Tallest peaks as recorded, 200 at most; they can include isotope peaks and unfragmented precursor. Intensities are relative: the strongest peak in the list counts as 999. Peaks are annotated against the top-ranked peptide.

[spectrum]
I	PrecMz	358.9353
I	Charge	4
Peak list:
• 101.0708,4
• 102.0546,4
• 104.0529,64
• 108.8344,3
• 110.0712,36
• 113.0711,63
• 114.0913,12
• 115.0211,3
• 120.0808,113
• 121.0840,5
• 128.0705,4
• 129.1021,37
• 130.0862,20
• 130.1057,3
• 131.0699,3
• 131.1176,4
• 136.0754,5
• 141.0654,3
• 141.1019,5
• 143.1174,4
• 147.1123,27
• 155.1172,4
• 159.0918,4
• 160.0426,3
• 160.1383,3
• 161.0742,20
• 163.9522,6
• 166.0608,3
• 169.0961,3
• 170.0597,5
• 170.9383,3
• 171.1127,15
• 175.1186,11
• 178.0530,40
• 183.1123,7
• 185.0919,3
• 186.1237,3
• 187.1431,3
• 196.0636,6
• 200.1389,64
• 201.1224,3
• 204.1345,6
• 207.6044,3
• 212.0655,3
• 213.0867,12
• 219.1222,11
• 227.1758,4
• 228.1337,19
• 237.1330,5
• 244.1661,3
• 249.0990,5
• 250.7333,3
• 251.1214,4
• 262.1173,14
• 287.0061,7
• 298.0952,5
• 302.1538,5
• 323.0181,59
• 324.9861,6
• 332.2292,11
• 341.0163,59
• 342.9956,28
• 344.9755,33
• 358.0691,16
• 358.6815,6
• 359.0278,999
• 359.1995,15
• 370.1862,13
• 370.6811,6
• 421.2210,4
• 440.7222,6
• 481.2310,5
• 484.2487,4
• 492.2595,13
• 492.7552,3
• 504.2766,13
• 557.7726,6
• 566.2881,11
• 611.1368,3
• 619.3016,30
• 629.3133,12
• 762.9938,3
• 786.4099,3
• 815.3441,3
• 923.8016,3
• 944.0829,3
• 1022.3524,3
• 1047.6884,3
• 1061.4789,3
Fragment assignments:
- 101.0708: immonium Q
- 104.0529: immonium M
- 110.0712: immonium H
- 120.0808: immonium F
- 121.0840: immonium F M+1
- 129.1021: y1-H2O
- 130.0862: y1-NH3
- 130.1057: y1-H2O M+1
- 143.1174: a2
- 147.1123: y1
- 171.1127: b2
- 302.1538: b3
- 332.2292: y2
- 370.6811: y5-NH3++
- 492.2595: y3
- 492.7552: y7++
- 557.7726: y8-NH3++
- 566.2881: y8++
- 629.3133: y4
Possible identities:
#1 LGMFNIQHC[Carbamidomethyl]K[Carbamidomethyl]K - fair
Precursor neutral mass: 1431.712 Da

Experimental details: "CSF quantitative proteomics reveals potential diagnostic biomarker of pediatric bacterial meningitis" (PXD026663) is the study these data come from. The sample was sourced from Homo sapiens. Cleaved with trypsin. Acquisition instrument: Q Exactive. Where isotope peaks gave a fragment's charge, it was converted to its singly charged m/z.